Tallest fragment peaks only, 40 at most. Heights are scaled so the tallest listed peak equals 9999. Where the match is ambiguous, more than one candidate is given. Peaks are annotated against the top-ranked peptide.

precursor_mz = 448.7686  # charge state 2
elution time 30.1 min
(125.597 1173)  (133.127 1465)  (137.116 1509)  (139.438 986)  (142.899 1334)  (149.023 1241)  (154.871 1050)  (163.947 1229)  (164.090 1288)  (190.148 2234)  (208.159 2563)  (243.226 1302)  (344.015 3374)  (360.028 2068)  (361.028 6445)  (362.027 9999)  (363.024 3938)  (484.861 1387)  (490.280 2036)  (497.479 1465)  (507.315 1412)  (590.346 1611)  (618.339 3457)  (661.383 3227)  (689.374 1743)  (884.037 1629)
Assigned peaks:
y2 208.16
b4 490.28
b5 618.34
b6 689.37
y1-H2O 133.13
y2-H2O 190.15
a5 590.35
a6 661.38
Call: R(+6)QAQQAGK(+4)
Confidence in the match: 0.60
Neutral mass: 895.523 Da

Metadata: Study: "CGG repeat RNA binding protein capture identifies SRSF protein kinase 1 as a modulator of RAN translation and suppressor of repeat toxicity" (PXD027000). Species: Homo sapiens. Sample conditions: strain: HEK293T; material: cells; extract: FLAG pull-down of PP7-tagged RNA. Digestion was done with trypsin. Spectra were acquired by HCD fragmentation; the instrument was Orbitrap Fusion.